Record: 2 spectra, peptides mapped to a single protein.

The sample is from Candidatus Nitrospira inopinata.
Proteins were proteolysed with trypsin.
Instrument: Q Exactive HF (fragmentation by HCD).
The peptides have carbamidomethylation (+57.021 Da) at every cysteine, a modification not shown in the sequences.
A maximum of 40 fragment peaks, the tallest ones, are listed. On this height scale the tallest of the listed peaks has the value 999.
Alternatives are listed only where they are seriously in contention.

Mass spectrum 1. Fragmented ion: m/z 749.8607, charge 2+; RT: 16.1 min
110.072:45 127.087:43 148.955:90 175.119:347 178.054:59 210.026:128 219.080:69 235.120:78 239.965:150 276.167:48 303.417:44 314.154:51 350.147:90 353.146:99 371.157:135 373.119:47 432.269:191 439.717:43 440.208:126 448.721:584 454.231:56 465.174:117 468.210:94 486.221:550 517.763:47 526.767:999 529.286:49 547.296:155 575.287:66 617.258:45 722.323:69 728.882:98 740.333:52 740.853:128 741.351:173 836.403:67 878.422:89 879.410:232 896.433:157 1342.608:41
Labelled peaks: 110.072 -> imm(H); 175.119 -> y1; 219.080 -> b2; 235.120 -> int PH; 314.154 -> b3-H2O; 350.147 -> int PHD; 432.269 -> y3; 439.717 -> y7-H2O²⁺; 440.208 -> y7-NH3²⁺; 448.721 -> y7²⁺; 465.174 -> int PHDD; 517.763 -> y9-H2O²⁺; 526.767 -> y9²⁺; 529.286 -> y4-H2O; 547.296 -> y4; 722.323 -> int PHDDTR; 740.853 -> parent-H2O²⁺; 741.351 -> parent-NH3²⁺; 878.422 -> y7-H2O; 879.410 -> y7-NH3; 896.433 -> y7
Assignment: MSIDGVPHDDTRR
P(correct): 99%
Alternative assignments: none in contention

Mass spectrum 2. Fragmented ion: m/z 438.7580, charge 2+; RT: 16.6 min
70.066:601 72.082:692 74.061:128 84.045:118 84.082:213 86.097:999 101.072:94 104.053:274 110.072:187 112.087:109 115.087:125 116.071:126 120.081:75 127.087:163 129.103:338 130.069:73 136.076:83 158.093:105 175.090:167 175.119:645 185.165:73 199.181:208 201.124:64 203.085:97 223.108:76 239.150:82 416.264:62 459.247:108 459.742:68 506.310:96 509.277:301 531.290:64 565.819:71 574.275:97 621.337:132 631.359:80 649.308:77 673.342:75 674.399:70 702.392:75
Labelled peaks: 72.082 -> imm(V); 86.097 -> imm(L/I); 112.087 -> imm(R-NH3); 120.081 -> imm(F); 158.093 -> y1-NH3; 175.119 -> y1; 239.150 -> b2-NH3; 506.310 -> y4; 621.337 -> y5; 631.359 -> b5; 674.399 -> a6; 702.392 -> b6
Assignment: VRDFLAR
P(correct): 95%
Alternative assignments: none in contention

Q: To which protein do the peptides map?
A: Alpha/beta hydrolase (NITINOP_0059, A0A0S4KKT2).

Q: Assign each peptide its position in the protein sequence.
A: VRDFLAR (200-206), MSIDGVPHDDTRR (350-362).

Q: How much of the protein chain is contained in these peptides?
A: covered=20; length=379 residues; coverage=5%